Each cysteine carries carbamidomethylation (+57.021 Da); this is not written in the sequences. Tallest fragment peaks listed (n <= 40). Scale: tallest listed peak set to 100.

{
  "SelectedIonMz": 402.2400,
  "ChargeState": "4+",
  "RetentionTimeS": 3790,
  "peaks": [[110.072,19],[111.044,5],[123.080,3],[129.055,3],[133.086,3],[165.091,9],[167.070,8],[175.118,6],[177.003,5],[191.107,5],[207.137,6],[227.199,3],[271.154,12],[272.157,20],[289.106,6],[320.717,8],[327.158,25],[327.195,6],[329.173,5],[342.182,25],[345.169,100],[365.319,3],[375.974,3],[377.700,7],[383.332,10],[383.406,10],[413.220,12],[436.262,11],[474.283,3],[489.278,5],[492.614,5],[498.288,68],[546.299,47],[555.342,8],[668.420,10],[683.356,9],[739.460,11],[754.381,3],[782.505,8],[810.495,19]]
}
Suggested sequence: [Carbamyl]-AGKRVLIAAHGNSLR
ID confidence: 90%
Competing matches: none close
Modifications: carbamylation on the N-terminus; Formula: C68H120N26O19; Theoretical neutral mass: 1604.9223 Da; Precursor error: +5.3 ppm; Intensity explained: 30%; Protein: Phosphoglycerate mutase 2 (PGAM2, P15259); Position in protein: 177-191; Species: Homo sapiens; Measured neutral mass: 1604.931 Da; Stretches of unproven order: A1-K3, R4-V5, N12-L14
Peak identities: immonium H 110.072 | y1 175.118 | y6 2+ 342.182 | y7 2+ 377.700 | y8 2+ 413.220 | y12 3+ 436.262 | y4 489.278 | y5 546.299 | b5 555.342 | b6 668.420 | y6 683.356

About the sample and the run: Source species: Homo sapiens. Peptides were generated by digestion with trypsin. Fragmentation was done with HCD.